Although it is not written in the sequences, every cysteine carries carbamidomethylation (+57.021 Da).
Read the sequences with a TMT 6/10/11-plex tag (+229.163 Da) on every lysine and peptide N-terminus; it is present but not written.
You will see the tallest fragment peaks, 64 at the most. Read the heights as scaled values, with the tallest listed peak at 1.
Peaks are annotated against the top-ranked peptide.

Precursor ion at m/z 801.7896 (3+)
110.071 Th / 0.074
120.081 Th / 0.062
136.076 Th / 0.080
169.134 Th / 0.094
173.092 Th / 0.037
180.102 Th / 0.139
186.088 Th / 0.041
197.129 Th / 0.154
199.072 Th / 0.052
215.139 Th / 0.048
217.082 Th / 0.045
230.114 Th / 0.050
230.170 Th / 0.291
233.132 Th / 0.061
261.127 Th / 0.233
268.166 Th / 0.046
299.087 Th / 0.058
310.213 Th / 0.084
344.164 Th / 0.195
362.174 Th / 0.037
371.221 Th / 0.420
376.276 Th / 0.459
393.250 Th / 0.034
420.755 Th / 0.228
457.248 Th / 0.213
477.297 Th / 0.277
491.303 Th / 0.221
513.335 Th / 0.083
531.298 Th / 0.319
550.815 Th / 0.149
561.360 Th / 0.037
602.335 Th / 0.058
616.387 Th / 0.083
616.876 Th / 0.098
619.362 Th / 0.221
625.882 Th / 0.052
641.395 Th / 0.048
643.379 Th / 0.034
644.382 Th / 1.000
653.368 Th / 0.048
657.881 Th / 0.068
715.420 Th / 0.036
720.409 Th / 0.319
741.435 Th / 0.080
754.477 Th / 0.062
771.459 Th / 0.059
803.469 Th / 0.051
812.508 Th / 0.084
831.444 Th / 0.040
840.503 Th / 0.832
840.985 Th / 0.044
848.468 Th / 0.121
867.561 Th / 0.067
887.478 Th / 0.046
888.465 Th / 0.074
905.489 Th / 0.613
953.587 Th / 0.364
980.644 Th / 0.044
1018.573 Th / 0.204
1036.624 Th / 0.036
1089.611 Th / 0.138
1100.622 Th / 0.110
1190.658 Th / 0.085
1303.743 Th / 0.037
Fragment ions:
376.276 y1+
491.303 y2+
619.362 y3+
720.409 y4+
848.468 y5+
905.489 y6+
1018.573 y7+
1089.611 y8+
1190.658 y9+
1303.743 y10+
531.298 b3+
644.382 b4+
741.435 b5+
840.503 b6+
953.587 b7+
1100.622 b8+
602.335 y3-NH3+
831.444 y5-NH3+
887.478 y6-H2O+
888.465 y6-NH3+
1036.624 b8-CH4SO+
616.387 a4+
812.508 a6+
169.134 internal PV-CO
173.092 internal TA
186.088 internal GQ
197.129 internal PV
215.139 internal LT
230.114 internal QT
233.132 internal LM[+15.9949]-CO
261.127 internal LM[+15.9949]
310.213 internal IPV
344.164 internal M[+15.9949]LT-H2O
362.174 internal M[+15.9949]LT
457.248 internal PVLM[+15.9949]
230.170 whole tag
Candidate sequences: {"TAEIPVLM[+15.9949]LTALGQTQDK": "high, 99%"}
Modified residues: oxidation on M8
Protein: DNA-binding dual master transcriptional regulator RpaA (rpaA, Q31S42)
Residues: 74-91

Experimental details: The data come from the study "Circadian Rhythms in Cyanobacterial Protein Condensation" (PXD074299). Organism of origin: Synechococcus elongatus PCC 7942 = FACHB-805. Pellet and supernatant proteins chloroform-methanol extracted, trypsin digested, TMT labelled and fractionated; nano C18 Reprosil column, 180 min ACN gradient, Orbitrap Fusion Lumos DDA top20 HCD. Sample details: strain: PCC 7942; time: dawn; extract: soluble supernatant fraction. The proteins had been digested by trypsin. The measurements used Orbitrap Fusion Lumos as the mass spectrometer and HCD for fragmentation.